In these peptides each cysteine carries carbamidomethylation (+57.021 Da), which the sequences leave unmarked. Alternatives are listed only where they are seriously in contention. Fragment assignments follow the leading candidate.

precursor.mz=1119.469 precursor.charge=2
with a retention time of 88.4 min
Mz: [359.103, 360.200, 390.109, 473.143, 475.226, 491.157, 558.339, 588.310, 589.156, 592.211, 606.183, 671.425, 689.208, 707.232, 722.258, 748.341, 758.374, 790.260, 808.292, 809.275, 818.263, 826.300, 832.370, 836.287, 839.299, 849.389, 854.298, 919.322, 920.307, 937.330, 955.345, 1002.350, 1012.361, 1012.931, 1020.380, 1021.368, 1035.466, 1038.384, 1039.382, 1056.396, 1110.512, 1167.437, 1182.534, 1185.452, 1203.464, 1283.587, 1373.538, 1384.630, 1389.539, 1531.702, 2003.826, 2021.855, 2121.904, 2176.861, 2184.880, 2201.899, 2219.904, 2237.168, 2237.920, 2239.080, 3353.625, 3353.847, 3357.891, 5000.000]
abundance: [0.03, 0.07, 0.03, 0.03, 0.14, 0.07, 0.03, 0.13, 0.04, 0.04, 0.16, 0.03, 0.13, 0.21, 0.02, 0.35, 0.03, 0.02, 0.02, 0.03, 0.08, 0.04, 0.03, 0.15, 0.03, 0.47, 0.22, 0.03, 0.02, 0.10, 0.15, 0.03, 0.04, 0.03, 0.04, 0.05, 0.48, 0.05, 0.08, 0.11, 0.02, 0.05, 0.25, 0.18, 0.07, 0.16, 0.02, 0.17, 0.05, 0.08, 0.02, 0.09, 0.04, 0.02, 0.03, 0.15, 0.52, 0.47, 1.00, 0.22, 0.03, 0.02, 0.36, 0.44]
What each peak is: 360.200 [y3], 475.226 [y4], 588.310 [y5], 748.341 [y6], 849.389 [y7], 1035.466 [y8], 1182.534 [y9], 1283.587 [y10], 1384.630 [y11], 1531.702 [y12], 2021.855 [y16], 491.157 [b4], 606.183 [b5], 707.232 [b6], 854.298 [b7], 955.345 [b8], 1056.396 [b9], 1203.464 [b10], 1389.539 [b11], 832.370 [y7-17], 2003.826 [y16-18], 359.103 [b3-18], 473.143 [b4-18], 589.156 [b5-17], 836.287 [b7-18], 937.330 [b8-18], 1038.384 [b9-18], 1185.452 [b10-18], 826.300 [a7], 2237.920 [parent], 390.109 [int CND]
Sequences that fit:
1) DTCNDTFTTFWTCLDNAR (0.99)
Theoretical neutral mass: 2236.9154 Da | Explained intensity: 62% | Backbone bonds with an ion: 13 of 17 | Observed mass: 2236.923 Da | Order not fixed by the main ion series: D1-T2, C3-N4, N16-R18

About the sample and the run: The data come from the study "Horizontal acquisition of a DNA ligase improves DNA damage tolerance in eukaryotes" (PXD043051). organism=Adineta vaga. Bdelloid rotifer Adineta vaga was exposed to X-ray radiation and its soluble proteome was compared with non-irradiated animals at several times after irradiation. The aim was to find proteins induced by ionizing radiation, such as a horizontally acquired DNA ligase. Sample details: material: whole animal soluble protein extract. Proteins were cut into peptides with trypsin. The measurements were made on timsTOF Pro.